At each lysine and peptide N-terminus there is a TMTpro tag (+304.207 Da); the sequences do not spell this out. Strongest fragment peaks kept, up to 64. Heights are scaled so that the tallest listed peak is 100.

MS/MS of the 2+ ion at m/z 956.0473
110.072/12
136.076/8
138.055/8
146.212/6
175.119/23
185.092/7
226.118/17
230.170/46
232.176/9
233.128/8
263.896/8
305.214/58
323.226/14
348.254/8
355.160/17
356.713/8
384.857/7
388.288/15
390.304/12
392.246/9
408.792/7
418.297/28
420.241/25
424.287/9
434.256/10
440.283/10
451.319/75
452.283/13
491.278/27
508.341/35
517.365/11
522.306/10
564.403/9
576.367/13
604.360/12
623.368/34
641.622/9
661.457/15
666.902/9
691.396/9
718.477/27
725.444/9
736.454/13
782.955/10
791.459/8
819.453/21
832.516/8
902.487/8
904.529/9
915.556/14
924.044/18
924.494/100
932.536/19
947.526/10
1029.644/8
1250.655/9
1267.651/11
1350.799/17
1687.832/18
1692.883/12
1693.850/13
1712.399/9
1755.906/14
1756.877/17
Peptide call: DALSQLM[Oxidation]NGPIK [near certain, 99%]
PTMs: oxidation on M7
Formula: C71[13C]14H145N17[15N]4O25S
Mass error: +0.4 ppm
Share of listed intensity explained: 35%
Bonds covered: 11 of 11
Neutral mass: 1910.080 Da
Order taken from the database: none
Explained peaks: y1 at 451.319; y2 at 564.403; y3 at 661.457; y4 at 718.477; y5 at 832.516; b1 at 420.241; b2 at 491.278; b3 at 604.360; b4 at 691.396; b5 at 819.453; b6 at 932.536; y6-CH4SO at 915.556; a1 at 392.246; a3 at 576.367; a5 at 791.459; precursor-CH4SO++ at 924.044; precursor-NH3++ at 947.526; tag ion at 305.214

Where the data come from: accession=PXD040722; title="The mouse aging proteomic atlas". This sample is of Mus musculus origin. The sample: strain: C57BL/6J; genotype: wild type; mixed in run: ages 6, 15, 24 and 30 months. Digestion: trypsin. The mass spectrometer used for acquisition was Orbitrap Fusion Lumos.